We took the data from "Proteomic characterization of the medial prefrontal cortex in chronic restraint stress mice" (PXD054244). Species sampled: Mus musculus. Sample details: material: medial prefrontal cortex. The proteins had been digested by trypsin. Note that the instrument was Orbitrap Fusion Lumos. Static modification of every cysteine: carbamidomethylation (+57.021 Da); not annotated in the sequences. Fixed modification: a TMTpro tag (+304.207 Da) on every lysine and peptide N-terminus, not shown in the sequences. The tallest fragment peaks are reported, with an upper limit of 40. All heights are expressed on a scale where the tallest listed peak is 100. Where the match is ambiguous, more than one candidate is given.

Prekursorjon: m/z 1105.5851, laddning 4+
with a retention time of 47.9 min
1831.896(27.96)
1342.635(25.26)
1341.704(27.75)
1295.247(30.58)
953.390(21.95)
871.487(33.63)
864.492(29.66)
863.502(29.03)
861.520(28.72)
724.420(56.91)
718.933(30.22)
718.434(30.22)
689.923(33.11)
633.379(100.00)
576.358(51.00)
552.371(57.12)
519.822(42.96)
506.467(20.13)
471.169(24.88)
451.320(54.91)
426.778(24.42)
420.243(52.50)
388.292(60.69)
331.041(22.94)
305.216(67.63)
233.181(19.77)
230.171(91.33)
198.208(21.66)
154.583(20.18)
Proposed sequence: DKWINIGYEGEELKPYTEPEEDFGDTK
Conf.: 0.99
Modified residues: only the fixed ones | Calculated mass: 4418.2952 Da | Precursor mass error: +3.6 ppm | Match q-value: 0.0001 | Protein match: MAP/microtubule affinity-regulating kinase 4 (Mark4, Q8CIP4) | Residues: 307-333 | Neutral mass: 4418.311 Da | Order not fixed by the main ion series: Y8-E9, G10-K14, P15-D22, G24-D25
Assignments:
305.216 tag ion
420.243 b1
426.778 b2^2
451.320 y1
519.822 b3^2
552.371 y2
576.358 b4^2
633.379 b5^2
689.923 b6^2
718.434 b7^2
718.933 b7^2+i
724.420 y4
863.502 b14^3
864.492 b9^2
871.487 y5